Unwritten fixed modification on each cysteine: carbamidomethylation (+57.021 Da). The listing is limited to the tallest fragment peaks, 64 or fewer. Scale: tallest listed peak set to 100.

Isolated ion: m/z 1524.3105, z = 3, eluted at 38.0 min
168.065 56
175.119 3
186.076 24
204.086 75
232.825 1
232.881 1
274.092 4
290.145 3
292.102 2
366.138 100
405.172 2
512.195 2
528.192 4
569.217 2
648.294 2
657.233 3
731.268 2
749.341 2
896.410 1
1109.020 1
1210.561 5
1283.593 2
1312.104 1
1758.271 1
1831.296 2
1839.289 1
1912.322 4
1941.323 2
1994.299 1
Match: SLGSGGSVSQLFSNFTGSVDDR with an N-glycan of about 2353 Da, composition not settled, taking the precursor as the M+1 isotope peak, probability 0.90
Identified fragments:
mz,ion
366.138,oxonium HexHexNAc
204.086,oxonium HexNAc
168.065,oxonium HexNAc-2H2O
186.076,oxonium HexNAc-H2O
1210.561,Y1²⁺
528.192,oxonium Hex2HexNAc
290.145,y2
175.119,y1
648.294,y6
749.341,y7
405.172,y3
1109.020,Y0²⁺
1312.104,Y2²⁺
896.410,y8

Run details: Digestion of the proteins employed trypsin. MS/MS fragmentation: HCD.